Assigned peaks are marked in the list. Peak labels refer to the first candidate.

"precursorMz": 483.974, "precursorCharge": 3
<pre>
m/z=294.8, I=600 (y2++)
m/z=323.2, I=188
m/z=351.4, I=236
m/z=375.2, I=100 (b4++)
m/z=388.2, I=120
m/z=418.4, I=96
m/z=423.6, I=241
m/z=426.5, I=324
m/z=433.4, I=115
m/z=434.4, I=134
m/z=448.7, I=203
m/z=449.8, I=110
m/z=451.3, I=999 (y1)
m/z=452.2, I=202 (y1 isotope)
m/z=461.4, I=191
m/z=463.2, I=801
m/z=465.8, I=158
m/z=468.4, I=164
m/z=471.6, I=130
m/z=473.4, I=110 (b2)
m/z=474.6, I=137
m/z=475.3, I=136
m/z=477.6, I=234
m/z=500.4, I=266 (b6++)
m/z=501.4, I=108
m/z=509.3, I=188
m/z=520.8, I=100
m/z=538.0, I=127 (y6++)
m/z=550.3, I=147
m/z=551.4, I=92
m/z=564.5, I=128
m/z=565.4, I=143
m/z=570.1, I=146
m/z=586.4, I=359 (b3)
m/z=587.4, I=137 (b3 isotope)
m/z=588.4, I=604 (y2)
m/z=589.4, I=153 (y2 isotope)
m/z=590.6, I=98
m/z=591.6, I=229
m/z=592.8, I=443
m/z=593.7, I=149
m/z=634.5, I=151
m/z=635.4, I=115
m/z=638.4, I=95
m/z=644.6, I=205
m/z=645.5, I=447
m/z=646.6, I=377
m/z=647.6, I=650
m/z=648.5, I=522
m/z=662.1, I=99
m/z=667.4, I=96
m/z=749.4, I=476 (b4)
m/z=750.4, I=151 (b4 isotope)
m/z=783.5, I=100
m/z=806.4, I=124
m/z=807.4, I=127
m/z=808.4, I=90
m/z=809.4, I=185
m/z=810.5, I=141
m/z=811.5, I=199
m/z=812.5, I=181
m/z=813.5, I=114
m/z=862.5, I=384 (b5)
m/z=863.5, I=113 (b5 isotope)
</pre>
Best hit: [TMTpro]-APIYLHK[TMTpro]
Probability: 0.99
Other possibilities: none
Molecular formula: C57[13C]14H114N12[15N]4O15
Explained intensity: 33%
Bond coverage: 6 of 6
Neutral mass: 1448.900 Da

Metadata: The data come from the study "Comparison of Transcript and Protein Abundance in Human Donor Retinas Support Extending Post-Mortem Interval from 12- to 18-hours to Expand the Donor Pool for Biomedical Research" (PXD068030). Species sampled: Homo sapiens. Experimental condition: material: retina (macular punch inferior to fovea); mixed in multiplex: post-mortem interval 12 h and 18 h, 7 donors; fraction: high pH fraction 33% acetonitrile. Proteins were subjected to digestion with trypsin. Note that the data were acquired on Orbitrap Eclipse with CID fragmentation. Expect fragment mass errors of up to 0.5 m/z.